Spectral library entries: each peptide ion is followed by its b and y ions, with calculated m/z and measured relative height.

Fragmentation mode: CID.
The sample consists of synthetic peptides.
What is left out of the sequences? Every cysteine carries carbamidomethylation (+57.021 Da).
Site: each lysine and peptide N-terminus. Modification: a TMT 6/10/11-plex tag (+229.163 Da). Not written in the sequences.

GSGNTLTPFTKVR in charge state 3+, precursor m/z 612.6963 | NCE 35
175.1190	4	y1
274.1874	2	y2
287.1917	4	b1
316.2263	4	y3²⁺
366.7501	3	y4²⁺
374.2237	7	b2
431.2452	18	b3
440.2843	3	y5²⁺
488.8107	75	y6²⁺
539.3345	39	y7²⁺
545.2881	35	b4
595.8766	10	y8²⁺
631.4453	5	y3
646.3358	89	b5
703.4219	10	y10²⁺
731.9326	15	y11²⁺
732.4929	21	y4
759.4199	56	b6
775.4486	14	y12²⁺
781.9507	44	b11²⁺
831.4850	66	b12²⁺
860.4675	50	b7
879.5613	9	y5
957.5203	3	b8
976.6141	100	y6
1077.6617	20	y7
1104.5887	2	b9
1190.7458	3	y8
1291.7936	1	y9

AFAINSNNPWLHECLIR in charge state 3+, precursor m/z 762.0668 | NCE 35
288.2030	2	y2
301.2073	7	b1
401.2871	3	y3
414.2133	20	y6²⁺
448.2757	15	b2
470.7553	7	y7²⁺
519.3129	28	b3
561.3177	21	y4
563.7949	5	y8²⁺
612.3214	77	y9²⁺
632.3969	38	b4
669.3428	11	y10²⁺
690.3604	43	y5
726.3643	25	y11²⁺
746.4398	56	b5
797.9200	18	b12²⁺
827.4193	100	y6
833.4719	11	b6
862.4413	26	b13²⁺
883.4438	5	y14²⁺
918.9623	43	y15²⁺
940.5033	44	y7
942.4567	11	b14²⁺
947.5148	21	b7
992.4965	5	y16²⁺
998.9987	16	b15²⁺
1055.5408	26	b16²⁺
1061.5577	57	b8
1126.5826	15	y8
1223.6354	36	y9
1337.6783	3	y10
1344.6898	5	b10
1457.7739	5	b11

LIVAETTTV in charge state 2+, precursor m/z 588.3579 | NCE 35
219.1339	40	y2
320.1816	10	y3
421.2293	20	y4
550.2719	10	y5
555.4067	20	b3
621.3090	10	y6
626.4438	10	b4
755.4865	40	b5
856.5341	30	b6
957.5818	100	b7

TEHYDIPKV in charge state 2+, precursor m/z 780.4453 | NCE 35
331.2179	4	b1
460.2605	18	b2
475.3441	4	y2
550.8187	2	y7²⁺
572.3969	64	y3
597.3194	14	b3
615.3400	1	y8²⁺
685.4810	85	y4
721.9058	29	b8²⁺
760.3827	11	b4
800.5079	13	y5
875.4097	100	b5
963.5712	14	y6
988.4937	34	b6
1085.5465	1	b7
1100.6301	18	y7
1229.6727	4	y8

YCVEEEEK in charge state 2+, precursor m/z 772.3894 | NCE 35
376.2757	75	y1
393.2336	53	b1
505.3183	67	y2
553.2642	81	b2
634.3609	78	y3
652.3326	47	b3
781.3752	56	b4
892.4461	83	y5
910.4178	85	b5
991.5145	63	y6
1039.4603	80	b6
1151.5452	100	y7
1168.5029	90	b7

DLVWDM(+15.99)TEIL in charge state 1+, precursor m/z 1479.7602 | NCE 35
458.2812	9	b2
557.3496	29	b3
743.4290	22	b4
858.4559	100	b5
1005.4913	11	b6
1106.5389	10	b7
1135.5704	2	y9
1235.5815	67	b8
1348.6656	91	b9

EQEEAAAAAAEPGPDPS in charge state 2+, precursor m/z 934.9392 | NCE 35
415.1823	1	y4
472.2038	2	y5
569.2566	86	y6
698.2991	17	y7
745.3566	1	b4
769.3363	9	y8
816.3937	4	b5
840.3734	16	y9
887.4308	6	b6
911.4105	7	y10
958.4679	8	b7
982.4476	2	y11
1029.5050	20	b8
1053.4847	2	y12
1100.5421	14	b9
1171.5792	25	b10
1300.6218	100	b11
1454.6960	2	b13
1666.7758	2	b15